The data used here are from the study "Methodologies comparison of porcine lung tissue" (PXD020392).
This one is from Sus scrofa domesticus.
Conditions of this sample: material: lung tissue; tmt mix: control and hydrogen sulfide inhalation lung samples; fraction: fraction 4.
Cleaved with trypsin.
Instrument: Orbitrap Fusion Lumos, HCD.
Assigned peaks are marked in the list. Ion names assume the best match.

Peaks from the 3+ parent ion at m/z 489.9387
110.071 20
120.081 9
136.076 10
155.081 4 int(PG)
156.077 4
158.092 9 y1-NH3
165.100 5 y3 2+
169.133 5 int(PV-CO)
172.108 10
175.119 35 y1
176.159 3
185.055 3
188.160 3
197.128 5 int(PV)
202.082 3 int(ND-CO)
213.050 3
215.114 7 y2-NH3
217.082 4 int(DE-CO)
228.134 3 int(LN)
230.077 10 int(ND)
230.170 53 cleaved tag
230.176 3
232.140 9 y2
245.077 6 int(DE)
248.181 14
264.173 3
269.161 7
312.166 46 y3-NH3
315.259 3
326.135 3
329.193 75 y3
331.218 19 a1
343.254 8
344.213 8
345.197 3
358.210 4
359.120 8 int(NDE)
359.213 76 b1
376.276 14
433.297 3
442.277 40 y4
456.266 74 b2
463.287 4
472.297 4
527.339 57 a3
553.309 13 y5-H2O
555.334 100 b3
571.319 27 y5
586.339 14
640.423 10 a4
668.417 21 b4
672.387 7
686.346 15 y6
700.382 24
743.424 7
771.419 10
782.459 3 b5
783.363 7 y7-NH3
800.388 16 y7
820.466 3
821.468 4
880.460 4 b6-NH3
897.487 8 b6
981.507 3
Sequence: (+229.16)-EPVLNDELPGR 0.99
Molecular formula: C61[13C]4H107N16[15N]O21
Theoretical neutral mass: 1466.7932 Da
Precursor mass error: +0.7 ppm
Explained intensity: 78%
Backbone bonds with an ion: 10 of 10
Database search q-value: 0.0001
Measured neutral mass: 1466.794 Da